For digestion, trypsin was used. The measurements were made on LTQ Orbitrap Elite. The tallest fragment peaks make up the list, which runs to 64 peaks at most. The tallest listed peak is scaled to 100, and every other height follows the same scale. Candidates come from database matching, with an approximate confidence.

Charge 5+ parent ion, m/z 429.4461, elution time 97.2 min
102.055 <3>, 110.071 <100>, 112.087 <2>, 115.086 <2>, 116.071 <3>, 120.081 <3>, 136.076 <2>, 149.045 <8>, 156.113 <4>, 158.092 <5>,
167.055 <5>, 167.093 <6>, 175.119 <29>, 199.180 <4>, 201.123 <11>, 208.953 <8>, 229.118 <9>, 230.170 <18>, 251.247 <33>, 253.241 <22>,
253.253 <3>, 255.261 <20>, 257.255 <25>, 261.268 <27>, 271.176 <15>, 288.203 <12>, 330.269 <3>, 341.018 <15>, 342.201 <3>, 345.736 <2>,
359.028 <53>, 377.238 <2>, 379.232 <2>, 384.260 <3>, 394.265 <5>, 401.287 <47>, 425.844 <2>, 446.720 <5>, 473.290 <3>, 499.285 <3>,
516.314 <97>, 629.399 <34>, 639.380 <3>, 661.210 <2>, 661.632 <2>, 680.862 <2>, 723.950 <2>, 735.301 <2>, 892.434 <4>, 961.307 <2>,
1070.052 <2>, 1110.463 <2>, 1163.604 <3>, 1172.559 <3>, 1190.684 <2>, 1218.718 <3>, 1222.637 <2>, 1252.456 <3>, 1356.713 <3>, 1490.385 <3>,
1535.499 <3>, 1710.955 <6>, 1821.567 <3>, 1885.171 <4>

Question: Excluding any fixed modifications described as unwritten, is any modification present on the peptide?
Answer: Yes, this peptide carries a TMT 6/10/11-plex tag on the N-terminus and a TMT 6/10/11-plex tag on K6.

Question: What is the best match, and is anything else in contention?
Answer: [+229.1629]-FREDDK[+229.1629]AGHLDLLR
Estimated confidence: 99%
Other possibilities: nothing close

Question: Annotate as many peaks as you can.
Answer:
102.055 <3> Imm-E, 110.071 <100> Imm-H, 112.087 <2> Imm-R-NH3, 115.086 <2> ?, 116.071 <3> ?, 120.081 <3> Imm-F, 136.076 <2> ?, 149.045 <8> ?, 156.113 <4> ?, 158.092 <5> y1-NH3+,
167.055 <5> ?, 167.093 <6> ?, 175.119 <29> y1+, 199.180 <4> ?, 201.123 <11> int(LD-CO), 208.953 <8> ?, 229.118 <9> int(LD), 230.170 <18> cleaved tag, 251.247 <33> ?, 253.241 <22> ?,
253.253 <3> ?, 255.261 <20> ?, 257.255 <25> ?, 261.268 <27> ?, 271.176 <15> y2-NH3+, 288.203 <12> y2+, 330.269 <3> ?, 341.018 <15> ?, 342.201 <3> int(LDL), 345.736 <2> ?,
359.028 <53> ?, 377.238 <2> b1+, 379.232 <2> ?, 384.260 <3> y3-NH3+, 394.265 <5> ?, 401.287 <47> y3+, 425.844 <2> precursor-H2O^5, 446.720 <5> b5++, 473.290 <3> int(DK[+229.1629]), 499.285 <3> y4-NH3+,
516.314 <97> y4+, 629.399 <34> y5+, 639.380 <3> ?, 661.210 <2> ?, 661.632 <2> ?, 680.862 <2> b8-NH3++, 723.950 <2> ?, 735.301 <2> ?, 892.434 <4> b5+, 961.307 <2> ?,
1070.052 <2> ?, 1110.463 <2> ?, 1163.604 <3> ?, 1172.559 <3> ?, 1190.684 <2> ?, 1218.718 <3> ?, 1222.637 <2> ?, 1252.456 <3> ?, 1356.713 <3> ?, 1490.385 <3> ?,
1535.499 <3> ?, 1710.955 <6> ?, 1821.567 <3> ?, 1885.171 <4> ?

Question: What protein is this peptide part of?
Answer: Uncharacterized protein (MGAL_10B048713, A0A8B6BMQ0), residues 878 to 891 (other genes whose proteins hold it: 1).

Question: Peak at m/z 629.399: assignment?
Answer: Assignment for m/z 629.399: y5+, i.e. the last 5 residues (LDLLR), charge 1+.

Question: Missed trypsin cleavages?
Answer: The number of missed sites is 2: after R2 and K6.

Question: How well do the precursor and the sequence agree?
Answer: m/z (calc) = 429.4463; error = -0.5 ppm.